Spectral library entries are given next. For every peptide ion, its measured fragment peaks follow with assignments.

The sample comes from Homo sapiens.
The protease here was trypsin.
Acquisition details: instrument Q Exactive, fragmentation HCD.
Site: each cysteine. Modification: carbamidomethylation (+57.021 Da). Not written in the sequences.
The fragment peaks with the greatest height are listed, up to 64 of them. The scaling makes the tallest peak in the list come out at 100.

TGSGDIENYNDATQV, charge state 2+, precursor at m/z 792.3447
• 118.086,7 <y1>
• 119.081,11
• 136.075,29 <Imm-Y>
• 145.060,6 <internal GS>
• 159.076,23 <b2>
• 183.113,41
• 195.076,7
• 201.123,6
• 211.107,6
• 212.103,8 <internal TQ-H2O>
• 228.134,100 <y2-H2O>
• 229.118,67 <y2-NH3>
• 230.077,17 <internal ND>
• 230.113,52 <internal TQ>
• 246.107,8 <b3>
• 246.144,28 <y2>
• 250.117,7 <internal NY-CO>
• 260.087,19 <internal SGD>
• 269.113,24
• 270.108,14
• 278.113,20 <internal NY>
• 285.119,7 <b4-H2O>
• 286.139,7 <internal GDI>
• 301.113,11 <internal NDA>
• 317.108,17 <internal GSGD>
• 330.166,14 <y3-NH3>
• 347.192,11 <y3>
• 372.151,7
• 376.116,7
• 382.135,14
• 384.151,11
• 392.156,6 <internal NYN>
• 393.138,17 <internal YND>
• 400.145,53 <b5-H2O>
• 418.156,46 <b5>
• 430.195,7
• 495.221,8
• 503.247,21 <a6>
• 507.184,11 <internal NYND>
• 513.230,22 <b6-H2O>
• 531.241,21 <b6>
• 548.208,6
• 575.218,6
• 583.733,8
• 618.214,6
• 636.224,9
• 642.273,24 <b7-H2O>
• 644.229,6
• 660.282,26 <b7>
• 661.273,12
• 662.252,7
• 739.294,8
• 756.313,11 <b8-H2O>
• 757.305,21 <b8-NH3>
• 773.282,10
• 774.326,22 <b8>
• 902.339,7
• 919.380,12 <b9-H2O>
• 920.358,13 <b9-NH3>
• 937.393,20 <b9>
• 1051.437,8 <b10>
• 1149.454,8
• 1166.464,25 <b11>
• 1167.449,17
Estimated probability: 0.99